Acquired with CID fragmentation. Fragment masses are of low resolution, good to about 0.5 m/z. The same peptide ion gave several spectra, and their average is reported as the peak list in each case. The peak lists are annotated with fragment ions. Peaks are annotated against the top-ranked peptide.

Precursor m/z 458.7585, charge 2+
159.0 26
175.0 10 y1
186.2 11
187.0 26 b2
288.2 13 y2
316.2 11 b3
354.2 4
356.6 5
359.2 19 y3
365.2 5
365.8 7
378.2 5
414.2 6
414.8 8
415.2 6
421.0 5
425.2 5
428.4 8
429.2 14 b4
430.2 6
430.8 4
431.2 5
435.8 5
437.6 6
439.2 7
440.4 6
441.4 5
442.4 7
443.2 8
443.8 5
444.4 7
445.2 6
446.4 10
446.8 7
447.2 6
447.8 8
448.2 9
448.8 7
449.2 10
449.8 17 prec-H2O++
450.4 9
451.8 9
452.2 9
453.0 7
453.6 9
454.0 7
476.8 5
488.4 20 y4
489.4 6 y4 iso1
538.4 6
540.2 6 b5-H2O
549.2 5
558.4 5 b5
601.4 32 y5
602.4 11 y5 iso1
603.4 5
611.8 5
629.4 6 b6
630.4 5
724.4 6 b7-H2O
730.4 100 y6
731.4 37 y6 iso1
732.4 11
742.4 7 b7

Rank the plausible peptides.
SVELEALR
Chance of being right: 99%

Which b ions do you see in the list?
b2, b3, b4, b5, b6 and b7.

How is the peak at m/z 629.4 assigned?
At m/z 629.4 the ion is b6, which denotes the first 6 residues (SVELEA), charge 1+.

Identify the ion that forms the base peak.
m/z 730.4 is due to y6, that is, the last 6 residues (ELEALR), charge 1+.